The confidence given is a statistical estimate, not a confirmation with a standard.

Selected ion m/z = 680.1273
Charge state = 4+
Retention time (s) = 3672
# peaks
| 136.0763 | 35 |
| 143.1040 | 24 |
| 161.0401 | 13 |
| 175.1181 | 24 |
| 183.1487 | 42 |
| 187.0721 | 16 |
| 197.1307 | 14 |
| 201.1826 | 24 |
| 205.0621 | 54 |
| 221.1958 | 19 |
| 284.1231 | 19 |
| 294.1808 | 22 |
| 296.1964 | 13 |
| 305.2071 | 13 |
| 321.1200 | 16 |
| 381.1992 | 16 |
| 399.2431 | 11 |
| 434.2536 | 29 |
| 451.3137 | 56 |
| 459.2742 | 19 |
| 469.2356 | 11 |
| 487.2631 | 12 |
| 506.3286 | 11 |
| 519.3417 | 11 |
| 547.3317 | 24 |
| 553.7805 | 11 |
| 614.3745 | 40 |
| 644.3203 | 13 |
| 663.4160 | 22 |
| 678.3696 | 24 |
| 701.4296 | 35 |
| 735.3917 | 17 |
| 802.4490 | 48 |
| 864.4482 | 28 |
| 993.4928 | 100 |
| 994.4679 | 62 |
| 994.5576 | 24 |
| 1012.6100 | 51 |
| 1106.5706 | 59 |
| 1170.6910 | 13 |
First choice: (+304.21)-ELMGEEILGASLSAPLTSYK(+304.21), very high, 99%
Modifications: an iTRAQ 8-plex tag on the N-terminus and an iTRAQ 8-plex tag on K20; Molecular formula: C107[13C]14H201N27[15N]2O38S; Precursor error: -0.6 ppm; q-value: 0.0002; Species: Homo sapiens; Neutral mass: 2716.480 Da
Fragment annotation:
ion	m/z
b6	993.4928
b7	1106.5706
y1	451.3137
y6	1012.6100
y4	802.4490
y2	614.3745
immonium Y	136.0763
b1	434.2536
b5	864.4482
b2	547.3317
b3	678.3696
b4	735.3917
whole tag	305.2071
a2	519.3417

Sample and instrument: The material is from Homo sapiens. Experimental condition: strain: Calu-3; material: cells. Digested with trypsin. Mass spectrometer used: TripleTOF 5600.